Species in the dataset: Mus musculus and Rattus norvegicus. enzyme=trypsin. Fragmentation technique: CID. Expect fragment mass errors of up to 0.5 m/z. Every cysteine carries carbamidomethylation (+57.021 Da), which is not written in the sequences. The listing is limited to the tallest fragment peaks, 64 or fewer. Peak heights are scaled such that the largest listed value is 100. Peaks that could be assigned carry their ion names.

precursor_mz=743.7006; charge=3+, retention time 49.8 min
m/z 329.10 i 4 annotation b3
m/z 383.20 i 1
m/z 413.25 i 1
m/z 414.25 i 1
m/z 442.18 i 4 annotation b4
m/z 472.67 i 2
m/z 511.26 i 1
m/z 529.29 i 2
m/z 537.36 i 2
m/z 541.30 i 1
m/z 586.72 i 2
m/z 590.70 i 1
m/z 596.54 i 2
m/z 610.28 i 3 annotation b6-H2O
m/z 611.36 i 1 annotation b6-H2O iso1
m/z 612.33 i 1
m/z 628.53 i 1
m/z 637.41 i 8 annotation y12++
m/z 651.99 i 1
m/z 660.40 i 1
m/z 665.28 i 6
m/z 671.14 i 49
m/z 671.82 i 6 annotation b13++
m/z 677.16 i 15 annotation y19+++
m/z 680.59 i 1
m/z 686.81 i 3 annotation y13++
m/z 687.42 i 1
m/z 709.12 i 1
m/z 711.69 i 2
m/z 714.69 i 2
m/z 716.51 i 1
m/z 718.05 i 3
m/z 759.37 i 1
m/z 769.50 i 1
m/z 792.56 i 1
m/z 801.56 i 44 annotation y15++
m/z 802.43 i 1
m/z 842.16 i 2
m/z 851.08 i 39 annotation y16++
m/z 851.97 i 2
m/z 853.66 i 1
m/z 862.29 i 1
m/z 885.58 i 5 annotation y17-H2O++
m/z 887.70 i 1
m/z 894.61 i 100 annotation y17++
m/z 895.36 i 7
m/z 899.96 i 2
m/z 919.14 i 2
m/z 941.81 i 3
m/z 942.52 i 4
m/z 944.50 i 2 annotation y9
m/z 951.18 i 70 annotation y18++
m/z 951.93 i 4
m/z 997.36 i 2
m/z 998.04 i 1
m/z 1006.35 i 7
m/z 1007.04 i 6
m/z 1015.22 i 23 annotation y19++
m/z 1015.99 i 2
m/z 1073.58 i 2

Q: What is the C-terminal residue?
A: It is arginine (R).

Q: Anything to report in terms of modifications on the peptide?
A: Modified: yes (oxidation on M15).

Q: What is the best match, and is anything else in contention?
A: SLQLSVDNVTVEGQM(ox)AGAHTR
Estimated confidence: 99%

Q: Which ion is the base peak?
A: m/z 894.61 is y17++: the last 17 residues (SVDNVTVEGQMAGAHTR), charge 2+.

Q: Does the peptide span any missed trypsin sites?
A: Zero missed sites.

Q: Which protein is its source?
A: Neurexin-2 (Nrxn2, E9Q7X7, Mus musculus), residues 834 to 854 (shared; other genes: 3).